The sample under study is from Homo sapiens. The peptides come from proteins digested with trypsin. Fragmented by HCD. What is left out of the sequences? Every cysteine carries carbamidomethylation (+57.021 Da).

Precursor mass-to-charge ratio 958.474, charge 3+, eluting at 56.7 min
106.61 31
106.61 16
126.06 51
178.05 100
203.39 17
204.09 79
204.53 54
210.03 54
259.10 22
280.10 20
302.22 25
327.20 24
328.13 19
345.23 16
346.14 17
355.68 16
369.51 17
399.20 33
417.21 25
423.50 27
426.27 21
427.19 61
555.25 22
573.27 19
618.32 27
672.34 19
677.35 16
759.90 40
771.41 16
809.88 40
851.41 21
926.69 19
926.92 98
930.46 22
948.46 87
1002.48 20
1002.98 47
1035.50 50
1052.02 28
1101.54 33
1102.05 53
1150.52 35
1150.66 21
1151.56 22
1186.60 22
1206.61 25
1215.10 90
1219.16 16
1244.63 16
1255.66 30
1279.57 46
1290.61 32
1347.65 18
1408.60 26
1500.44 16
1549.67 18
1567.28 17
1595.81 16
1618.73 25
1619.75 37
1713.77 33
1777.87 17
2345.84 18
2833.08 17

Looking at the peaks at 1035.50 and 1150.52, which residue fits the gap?
It works out to 115.02, which fits aspartate (D) (residue mass 115.03).

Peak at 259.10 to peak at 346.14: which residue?
The distance between the peaks is 87.04, which fits the residue mass of serine (S), 87.03.

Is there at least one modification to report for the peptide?
No reportable modification.

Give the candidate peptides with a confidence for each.
  SGGGSVGAVVVKQEPLEEDSPSSSSAGLDK (0.99)

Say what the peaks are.
677.35 y_7 | 851.41 y_9 | 948.46 y_10 | 1035.50 y_11 | 1150.52 y_12 | 1279.57 y_13 | 1408.60 y_14 | 1618.73 y_16 | 809.88 y_16²⁺ | 1002.48 y_19²⁺ | 1052.02 y_20²⁺ | 1101.54 y_21²⁺ | 1186.60 y_23²⁺ | 1215.10 y_24²⁺ | 259.10 b_4 | 346.14 b_5 | 573.27 b_8 | 672.34 b_9 | 771.41 b_10 | 1255.66 b_14 | 417.21 y_9-H2O²⁺ | 930.46 y_10-H2O | 1206.61 y_24-NH3²⁺ | 328.13 b_5-H2O | 427.19 b_6-H2O | 555.25 b_8-H2O | 327.20 VGAV internal | 1002.98 y_19²⁺ 13C | 1102.05 y_21²⁺ 13C | 1619.75 y_16 13C

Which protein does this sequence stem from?
Fos-related antigen 2 (FOSL2, P15408), residues 211 to 240.

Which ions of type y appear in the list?
y7, y9, y10, y11, y12, y13, y14, y16, y19, y20, y21, y23 and y24.